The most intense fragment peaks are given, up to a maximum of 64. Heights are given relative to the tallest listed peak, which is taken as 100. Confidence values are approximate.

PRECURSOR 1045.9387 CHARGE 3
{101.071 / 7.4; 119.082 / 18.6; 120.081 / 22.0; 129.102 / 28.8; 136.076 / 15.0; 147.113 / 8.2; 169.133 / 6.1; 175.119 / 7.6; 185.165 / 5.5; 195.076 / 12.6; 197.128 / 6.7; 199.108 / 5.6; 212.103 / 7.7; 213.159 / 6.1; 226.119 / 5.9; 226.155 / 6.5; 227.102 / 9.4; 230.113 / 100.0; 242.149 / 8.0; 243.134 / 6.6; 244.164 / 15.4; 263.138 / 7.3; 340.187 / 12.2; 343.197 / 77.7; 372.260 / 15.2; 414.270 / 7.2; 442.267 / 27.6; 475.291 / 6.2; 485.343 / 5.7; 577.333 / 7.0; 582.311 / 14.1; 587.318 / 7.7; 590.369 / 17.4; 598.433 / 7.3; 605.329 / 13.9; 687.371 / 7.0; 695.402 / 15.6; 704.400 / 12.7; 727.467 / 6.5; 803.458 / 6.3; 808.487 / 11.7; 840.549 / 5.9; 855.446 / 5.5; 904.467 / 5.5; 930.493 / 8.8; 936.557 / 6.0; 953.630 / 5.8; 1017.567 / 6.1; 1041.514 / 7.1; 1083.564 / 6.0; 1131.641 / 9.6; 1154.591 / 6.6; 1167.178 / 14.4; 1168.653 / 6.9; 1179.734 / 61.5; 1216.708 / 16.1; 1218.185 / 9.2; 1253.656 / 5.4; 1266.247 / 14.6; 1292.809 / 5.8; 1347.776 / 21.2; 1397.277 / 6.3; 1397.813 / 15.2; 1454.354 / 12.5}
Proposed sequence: TQLVYVVADLDKLQEQLPELLEIIKPK (99%)
Mods: none
Calculated monoisotopic mass: 3134.7843 Da
Explained intensity: 77%
Observed mass: 3134.794 Da
Identified fragments: 230.113 [b2]; 343.197 [b3]; 1179.734 [y10]; 129.102 [y1-H2O]; 442.267 [b4]; 1347.776 [y23^2]; 590.369 [y10^2]; 1216.708 [y21^2]; 244.164 [y2]; 372.260 [y3]; 136.076 [immonium Y]; 1266.247 [y22^2]; 1167.178 [y20^2]; 582.311 [internal PELLE]; 605.329 [b5]; 704.400 [b6]; 340.187 [internal LPE]; 1131.641 [y19^2]; 227.102 [internal PE]; 147.113 [y1]; 242.149 [internal QL]; 212.103 [b2-H2O]; 587.318 [b5-H2O]; 101.071 [immonium Q]; 263.138 [internal VY]; 598.433 [y5]; 414.270 [a4]; 687.371 [b6-NH3]; 577.333 [a5]; 243.134 [internal EL]; 727.467 [y6]; 226.155 [y2-H2O]; 803.458 [b7]; 1397.277 [y24^2]; 475.291 [internal LVYV]; 213.159 [internal LV]; 1083.564 [b19-NH3^2]; 840.549 [y7]; 953.630 [y8]; 1292.809 [y11]; 485.343 [y4]; 199.108 [internal PE-CO]; 185.165 [internal LV-CO]

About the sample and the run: The sample analysed here came from Homo sapiens. Cleavage enzyme: trypsin. Fragmentation used: HCD.